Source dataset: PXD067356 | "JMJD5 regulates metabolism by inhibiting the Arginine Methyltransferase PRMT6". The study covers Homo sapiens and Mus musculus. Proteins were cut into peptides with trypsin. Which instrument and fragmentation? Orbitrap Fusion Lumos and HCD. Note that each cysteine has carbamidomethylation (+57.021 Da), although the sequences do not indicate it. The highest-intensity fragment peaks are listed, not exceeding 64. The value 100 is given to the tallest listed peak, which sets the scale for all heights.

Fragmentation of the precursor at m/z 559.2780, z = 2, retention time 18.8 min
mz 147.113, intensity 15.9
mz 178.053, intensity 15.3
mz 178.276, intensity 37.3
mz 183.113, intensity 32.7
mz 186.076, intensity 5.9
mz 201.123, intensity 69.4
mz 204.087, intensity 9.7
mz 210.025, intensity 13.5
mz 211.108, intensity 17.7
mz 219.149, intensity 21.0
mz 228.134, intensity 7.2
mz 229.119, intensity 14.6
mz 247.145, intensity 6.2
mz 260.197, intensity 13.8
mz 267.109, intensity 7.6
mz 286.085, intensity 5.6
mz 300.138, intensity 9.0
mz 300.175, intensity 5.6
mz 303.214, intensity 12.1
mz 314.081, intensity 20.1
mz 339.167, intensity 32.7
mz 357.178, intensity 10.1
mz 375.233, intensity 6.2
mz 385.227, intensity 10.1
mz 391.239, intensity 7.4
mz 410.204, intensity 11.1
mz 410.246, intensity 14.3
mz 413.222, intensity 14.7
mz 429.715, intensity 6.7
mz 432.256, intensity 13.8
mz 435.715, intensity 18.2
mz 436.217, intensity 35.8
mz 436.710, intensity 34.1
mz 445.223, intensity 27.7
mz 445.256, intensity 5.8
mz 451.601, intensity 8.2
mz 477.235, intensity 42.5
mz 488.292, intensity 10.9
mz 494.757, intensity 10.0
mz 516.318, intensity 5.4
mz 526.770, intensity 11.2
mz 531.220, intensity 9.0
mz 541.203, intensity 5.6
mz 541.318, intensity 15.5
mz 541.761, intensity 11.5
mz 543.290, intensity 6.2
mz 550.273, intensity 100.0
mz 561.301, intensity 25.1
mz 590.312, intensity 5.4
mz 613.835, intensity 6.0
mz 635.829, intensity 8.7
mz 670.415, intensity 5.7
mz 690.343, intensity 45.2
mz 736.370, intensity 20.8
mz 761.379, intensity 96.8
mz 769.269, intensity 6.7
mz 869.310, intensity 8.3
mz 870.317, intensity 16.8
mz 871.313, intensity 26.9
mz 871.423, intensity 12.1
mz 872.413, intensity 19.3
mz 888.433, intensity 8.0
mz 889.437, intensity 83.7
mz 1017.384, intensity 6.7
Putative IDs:
1. EVQAEEERK, secure, 99%
Calculated mass: 1116.5411 Da
Bonds covered: 8 of 8
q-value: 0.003
Precursor neutral mass: 1116.541 Da
Specificity: one end was not made by the enzyme
Stretches of unproven order: none
Matched peaks: 147.113 [y(1)]; 303.214 [y(2)]; 432.256 [y(3)]; 561.301 [y(4)]; 690.343 [y(5)]; 761.379 [y(6)]; 889.437 [y(7)]; 445.223 [y(7)^2]; 494.757 [y(8)^2]; 229.119 [b(2)]; 357.178 [b(3)]; 543.290 [y(4)-H2O]; 871.423 [y(7)-H2O]; 872.413 [y(7)-NH3]; 436.217 [y(7)-H2O^2]; 436.710 [y(7)-NH3^2]; 211.108 [b(2)-H2O]; 339.167 [b(3)-H2O]; 410.204 [b(4)-H2O]; 201.123 [a(2)]; 550.273 [precursor-H2O^2]; 228.134 [internal-VQ]